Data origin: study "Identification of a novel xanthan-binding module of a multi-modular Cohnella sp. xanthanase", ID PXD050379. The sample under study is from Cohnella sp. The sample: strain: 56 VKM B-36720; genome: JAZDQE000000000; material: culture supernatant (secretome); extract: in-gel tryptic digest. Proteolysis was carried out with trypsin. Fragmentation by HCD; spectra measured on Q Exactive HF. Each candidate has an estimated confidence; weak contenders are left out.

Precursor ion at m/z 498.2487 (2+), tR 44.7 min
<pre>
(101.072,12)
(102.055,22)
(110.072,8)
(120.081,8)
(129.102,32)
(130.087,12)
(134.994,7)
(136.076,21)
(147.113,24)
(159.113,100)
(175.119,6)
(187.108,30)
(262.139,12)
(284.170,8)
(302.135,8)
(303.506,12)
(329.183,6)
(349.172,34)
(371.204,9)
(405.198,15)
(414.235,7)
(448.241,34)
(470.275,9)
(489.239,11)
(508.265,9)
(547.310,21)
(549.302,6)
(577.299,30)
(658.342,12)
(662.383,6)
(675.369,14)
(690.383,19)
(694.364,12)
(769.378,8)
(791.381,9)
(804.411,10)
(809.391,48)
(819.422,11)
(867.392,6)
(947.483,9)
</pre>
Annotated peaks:
- a2, 159.11
- y7, 809.39
- y1-H2O, 129.10
- b2, 187.11
- y1, 147.11
- y7++, 405.20
- y6, 694.36
- y1-NH3, 130.09
- precursor-H2O++, 489.24
- y7-H2O, 791.38
- y4, 508.27
- y3, 371.20
- immonium H, 110.07
- b3, 302.14
- y2, 284.17
Top candidate: SVDSVHSHK
ID confidence: 0.99
Modifications: none | Precursor mass error: -0.4 ppm | Explained intensity: 49% | Cleavages seen: 6 of 8 | Protein match: Peroxiredoxin (KB449_19470, A0ABT6TJY9) | Position in protein: 76-84 | Measured neutral mass: 994.483 Da | Stretches of unproven order: S1-V2, S4-V5